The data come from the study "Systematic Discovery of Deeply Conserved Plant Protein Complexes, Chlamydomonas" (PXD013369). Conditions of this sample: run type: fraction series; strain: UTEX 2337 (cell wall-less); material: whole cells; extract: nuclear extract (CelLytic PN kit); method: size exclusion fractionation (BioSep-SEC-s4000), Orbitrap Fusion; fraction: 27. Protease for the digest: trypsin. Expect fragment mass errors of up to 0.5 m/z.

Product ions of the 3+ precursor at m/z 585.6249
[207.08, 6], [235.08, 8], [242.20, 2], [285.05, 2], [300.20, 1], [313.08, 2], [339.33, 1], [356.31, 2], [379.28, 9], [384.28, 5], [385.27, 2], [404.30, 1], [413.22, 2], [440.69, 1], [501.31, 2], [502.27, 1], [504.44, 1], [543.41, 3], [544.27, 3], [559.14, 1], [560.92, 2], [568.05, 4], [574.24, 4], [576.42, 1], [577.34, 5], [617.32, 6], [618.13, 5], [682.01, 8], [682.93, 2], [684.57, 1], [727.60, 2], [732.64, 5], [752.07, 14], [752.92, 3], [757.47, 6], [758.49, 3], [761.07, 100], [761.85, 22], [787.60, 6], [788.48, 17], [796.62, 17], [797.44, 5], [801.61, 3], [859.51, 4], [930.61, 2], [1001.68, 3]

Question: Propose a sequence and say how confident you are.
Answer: YAGTEFGPSNLVDKEK - 99%

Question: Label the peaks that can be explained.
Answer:
ion	m/z
y11²⁺	617.32
y12²⁺	682.01
y13²⁺	732.64
y14²⁺	761.07
y15²⁺	796.62
b2	235.08
y14-H2O²⁺	752.07
a2	207.08

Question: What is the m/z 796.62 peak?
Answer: Ion y15²⁺ is the peak at m/z 796.62: the last 15 residues (AGTEFGPSNLVDKEK), charge 2+.